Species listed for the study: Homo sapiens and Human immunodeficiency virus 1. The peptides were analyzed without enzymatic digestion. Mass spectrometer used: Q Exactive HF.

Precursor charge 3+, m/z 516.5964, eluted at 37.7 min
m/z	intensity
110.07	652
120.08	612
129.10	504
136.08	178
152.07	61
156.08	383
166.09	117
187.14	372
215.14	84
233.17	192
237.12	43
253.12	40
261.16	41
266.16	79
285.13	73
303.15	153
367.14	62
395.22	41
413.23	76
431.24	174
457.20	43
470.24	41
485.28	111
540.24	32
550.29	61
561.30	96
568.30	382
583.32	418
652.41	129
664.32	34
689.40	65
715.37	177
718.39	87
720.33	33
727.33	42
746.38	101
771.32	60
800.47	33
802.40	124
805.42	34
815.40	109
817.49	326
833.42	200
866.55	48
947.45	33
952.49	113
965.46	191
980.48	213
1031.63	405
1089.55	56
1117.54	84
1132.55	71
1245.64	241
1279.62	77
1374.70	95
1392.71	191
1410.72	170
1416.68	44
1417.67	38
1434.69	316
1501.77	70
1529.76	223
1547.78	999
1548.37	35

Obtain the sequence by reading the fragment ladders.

The precursor appears at m/z 516.5964 with charge 3+; its neutral mass is 1546.767 Da.

y ions, from the C-terminus, starting at water plus a proton (19.018):
y1 156.08: +137.06 = H
y2 303.15: +147.07 = F
y3 431.24: +128.09 = K
y4 568.30: +137.06 = H
y5 715.37: +147.07 = F
y6 802.40: +87.03 = S
y7 965.46: +163.06 = Y
y? 1434.69: +469.23 = a gap that this step does not resolve
MH+ exceeds the last y ion by 113.08, corresponding to L/I

b ladder from the N-terminus, baseline proton = 1.007:
b? 583.32: +582.31 = a gap that this step does not resolve
b? 746.38: +163.06 = Y
b? 833.42: +87.04 = S
b? 980.48: +147.06 = F
b? 1117.54: +137.06 = H
b? 1245.64: +128.10 = K
b? 1392.71: +147.07 = F
Step from the final b ion to the whole peptide (MH+ - H2O): 137.05 = H

Result: L<gap 469.23>YSFHKFH, incomplete where a mass is shown. Each L may be isoleucine.

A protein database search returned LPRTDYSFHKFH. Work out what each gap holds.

469.23 Da is PRTD, whose residues add up to 469.228.
Calculated mass 1546.768 Da; observed 1546.767 Da.

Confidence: firm
Fragment ions: 110.07 = imm. H, 120.08 = imm. F, 136.08 = imm. Y, 156.08 = y1, 266.16 = internal HK, 285.13 = y2-H2O, 303.15 = y2, 413.23 = y3-H2O, 431.24 = y3, 470.24 = internal PRTD, 550.29 = y4-H2O, 568.30 = y4, 583.32 = b5, 715.37 = y5, 718.39 = a6, 720.33 = internal PRTDYS, 746.38 = b6, 802.40 = y6, 805.42 = a7, 815.40 = b7-H2O, 833.42 = b7, 947.45 = y7-H2O, 952.49 = a8, 965.46 = y7, 980.48 = b8, 1089.55 = a9, 1117.54 = b9, 1245.64 = b10, 1374.70 = b11-H2O, 1392.71 = b11, 1416.68 = y11-H2O, 1417.67 = y11-NH3, 1434.69 = y11, 1547.78 = parent